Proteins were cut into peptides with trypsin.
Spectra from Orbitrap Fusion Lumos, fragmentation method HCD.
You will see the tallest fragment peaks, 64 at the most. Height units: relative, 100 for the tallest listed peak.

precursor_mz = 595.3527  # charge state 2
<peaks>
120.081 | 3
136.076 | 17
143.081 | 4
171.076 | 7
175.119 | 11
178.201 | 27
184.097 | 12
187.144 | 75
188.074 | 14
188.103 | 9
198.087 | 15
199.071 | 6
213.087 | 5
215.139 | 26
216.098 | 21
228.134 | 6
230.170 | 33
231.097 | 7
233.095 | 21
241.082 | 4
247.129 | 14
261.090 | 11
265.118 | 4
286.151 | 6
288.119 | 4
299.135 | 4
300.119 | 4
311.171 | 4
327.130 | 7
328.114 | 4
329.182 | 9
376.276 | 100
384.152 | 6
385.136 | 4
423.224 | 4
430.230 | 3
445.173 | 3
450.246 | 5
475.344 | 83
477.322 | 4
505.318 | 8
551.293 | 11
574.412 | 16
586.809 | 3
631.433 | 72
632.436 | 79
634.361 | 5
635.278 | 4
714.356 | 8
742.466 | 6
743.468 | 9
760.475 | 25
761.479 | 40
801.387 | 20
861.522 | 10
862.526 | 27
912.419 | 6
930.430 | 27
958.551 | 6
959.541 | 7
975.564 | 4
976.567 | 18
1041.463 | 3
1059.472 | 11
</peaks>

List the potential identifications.
TLNTEGVVK(tmt) (99%)

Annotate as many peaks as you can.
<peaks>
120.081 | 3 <n/a>
136.076 | 17 <n/a>
143.081 | 4 <n/a>
171.076 | 7 <n/a>
175.119 | 11 <n/a>
178.201 | 27 <n/a>
184.097 | 12 <n/a>
187.144 | 75 <a2>
188.074 | 14 <n/a>
188.103 | 9 <internal NT-CO>
198.087 | 15 <internal NT-H2O>
199.071 | 6 <n/a>
213.087 | 5 <internal TE-H2O>
215.139 | 26 <b2>
216.098 | 21 <internal NT>
228.134 | 6 <internal LN>
230.170 | 33 <tag ion>
231.097 | 7 <internal TE>
233.095 | 21 <n/a>
241.082 | 4 <n/a>
247.129 | 14 <n/a>
261.090 | 11 <n/a>
265.118 | 4 <n/a>
286.151 | 6 <n/a>
288.119 | 4 <internal TEG>
299.135 | 4 <n/a>
300.119 | 4 <n/a>
311.171 | 4 <b3-H2O>
327.130 | 7 <n/a>
328.114 | 4 <n/a>
329.182 | 9 <b3>
376.276 | 100 <y1>
384.152 | 6 <n/a>
385.136 | 4 <n/a>
423.224 | 4 <n/a>
430.230 | 3 <b4>
445.173 | 3 <n/a>
450.246 | 5 <n/a>
475.344 | 83 <y2>
477.322 | 4 <n/a>
505.318 | 8 <n/a>
551.293 | 11 <n/a>
574.412 | 16 <y3>
586.809 | 3 <n/a>
631.433 | 72 <y4>
632.436 | 79 <n/a>
634.361 | 5 <n/a>
635.278 | 4 <n/a>
714.356 | 8 <n/a>
742.466 | 6 <y5-H2O>
743.468 | 9 <n/a>
760.475 | 25 <y5>
761.479 | 40 <n/a>
801.387 | 20 <n/a>
861.522 | 10 <y6>
862.526 | 27 <n/a>
912.419 | 6 <n/a>
930.430 | 27 <n/a>
958.551 | 6 <n/a>
959.541 | 7 <n/a>
975.564 | 4 <y7>
976.567 | 18 <n/a>
1041.463 | 3 <n/a>
1059.472 | 11 <n/a>
</peaks>